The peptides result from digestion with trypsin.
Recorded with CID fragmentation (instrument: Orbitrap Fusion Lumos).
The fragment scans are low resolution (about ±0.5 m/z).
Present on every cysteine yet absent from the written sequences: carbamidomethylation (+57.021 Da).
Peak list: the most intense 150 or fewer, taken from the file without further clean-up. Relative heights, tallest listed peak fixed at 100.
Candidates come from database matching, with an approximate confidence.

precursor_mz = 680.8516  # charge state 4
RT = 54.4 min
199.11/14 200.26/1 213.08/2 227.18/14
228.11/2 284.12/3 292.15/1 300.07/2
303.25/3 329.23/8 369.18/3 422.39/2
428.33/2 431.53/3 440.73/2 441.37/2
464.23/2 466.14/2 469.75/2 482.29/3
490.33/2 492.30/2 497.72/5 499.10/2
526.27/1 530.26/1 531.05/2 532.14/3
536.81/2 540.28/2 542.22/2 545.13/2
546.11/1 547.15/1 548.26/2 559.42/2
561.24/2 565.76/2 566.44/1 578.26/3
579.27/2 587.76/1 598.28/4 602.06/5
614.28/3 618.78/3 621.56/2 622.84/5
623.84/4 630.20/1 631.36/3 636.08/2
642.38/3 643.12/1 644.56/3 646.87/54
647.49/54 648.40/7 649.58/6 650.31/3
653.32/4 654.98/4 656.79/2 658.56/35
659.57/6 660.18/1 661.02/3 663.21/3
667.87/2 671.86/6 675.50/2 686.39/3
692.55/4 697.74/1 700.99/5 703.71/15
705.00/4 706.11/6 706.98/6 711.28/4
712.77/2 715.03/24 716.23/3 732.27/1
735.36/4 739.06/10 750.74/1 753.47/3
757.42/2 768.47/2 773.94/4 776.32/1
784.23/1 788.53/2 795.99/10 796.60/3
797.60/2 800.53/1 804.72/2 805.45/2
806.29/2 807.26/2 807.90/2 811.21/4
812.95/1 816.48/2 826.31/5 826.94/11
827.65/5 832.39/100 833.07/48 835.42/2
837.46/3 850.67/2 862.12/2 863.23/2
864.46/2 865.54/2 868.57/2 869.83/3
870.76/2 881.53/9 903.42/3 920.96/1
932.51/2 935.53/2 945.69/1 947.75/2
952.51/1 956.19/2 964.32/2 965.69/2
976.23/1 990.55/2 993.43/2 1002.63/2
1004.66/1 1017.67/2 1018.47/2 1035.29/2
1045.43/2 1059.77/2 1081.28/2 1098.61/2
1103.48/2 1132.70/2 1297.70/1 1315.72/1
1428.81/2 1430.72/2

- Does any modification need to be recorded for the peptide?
  Yes: oxidation on M10.

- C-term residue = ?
  Residue: arginine (R).

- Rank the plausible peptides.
  - LIGSFLHGSM[+15.9949]ANALPMALGAQASHPGR (99%)

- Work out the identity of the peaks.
  a2 199.11
b2 227.18
b3 284.12
y3 329.23
y4 466.14
b6 631.36
y13^2+ 646.87
b13^2+ 658.56
y14^2+ 703.71
b14^2+ 715.03
y15^2+ 739.06
y16^2+ 795.99
y25^3+ 832.39